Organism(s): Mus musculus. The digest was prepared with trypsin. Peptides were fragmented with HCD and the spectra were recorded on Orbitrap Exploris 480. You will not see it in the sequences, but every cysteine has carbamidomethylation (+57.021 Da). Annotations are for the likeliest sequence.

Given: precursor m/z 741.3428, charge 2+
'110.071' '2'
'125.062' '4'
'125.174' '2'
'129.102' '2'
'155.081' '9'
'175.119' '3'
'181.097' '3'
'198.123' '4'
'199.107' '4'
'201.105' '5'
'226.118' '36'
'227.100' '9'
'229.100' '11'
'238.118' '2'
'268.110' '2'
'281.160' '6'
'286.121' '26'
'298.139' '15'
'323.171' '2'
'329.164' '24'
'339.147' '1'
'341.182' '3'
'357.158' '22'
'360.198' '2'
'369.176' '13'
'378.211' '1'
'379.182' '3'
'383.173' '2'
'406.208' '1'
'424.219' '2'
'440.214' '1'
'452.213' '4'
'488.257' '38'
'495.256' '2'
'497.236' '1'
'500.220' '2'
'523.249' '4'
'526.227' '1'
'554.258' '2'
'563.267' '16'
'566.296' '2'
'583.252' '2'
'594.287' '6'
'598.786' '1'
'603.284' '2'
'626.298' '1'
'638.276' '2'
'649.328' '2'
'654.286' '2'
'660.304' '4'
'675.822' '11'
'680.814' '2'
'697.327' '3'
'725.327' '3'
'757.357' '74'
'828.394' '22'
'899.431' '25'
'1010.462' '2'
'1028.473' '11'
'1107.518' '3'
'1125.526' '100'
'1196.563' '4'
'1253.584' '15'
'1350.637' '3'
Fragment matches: 1125.53: y13; 757.36: y9; 488.26: y6; 226.12: internal PGA; 286.12: b3; 899.43: y11; 329.16: a4; 357.16: b4; 828.39: y10; 563.27: y13²⁺; 298.14: internal APE; 1253.58: y15; 369.18: internal APEA; 675.82: y16²⁺; 1028.47: y12; 229.10: b2; 155.08: internal PG; 227.10: internal PE; 201.11: a2; 452.21: internal PGAPE; 523.25: internal PGAPEA; 199.11: internal PE-CO; 660.30: y8; 1196.56: y14; 725.33: b8; 697.33: a8; 175.12: y1; 1350.64: y16; 1107.52: y13-H2O; 379.18: y9²⁺; 654.29: b7; 268.11: b3-H2O; 583.25: b6; 360.20: y4; 323.17: internal PGAP; 554.26: y13-H2O²⁺; 603.28: y7; 1010.46: y12-H2O; 598.79: y14²⁺; 626.30: a7; 339.15: b4-H2O
Shortlist:
1. MPGAPEAAPGDGAGAGR (99%)
Calculated mass: 1480.6729 Da
Mass error: -1.2 ppm
Share of listed intensity explained: 91%
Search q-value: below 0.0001
Protein: Rho-associated protein kinase 2 (Rock2, P70336)
Protein positions: 10-26
Organism: Mus musculus
Measured neutral mass: 1480.671 Da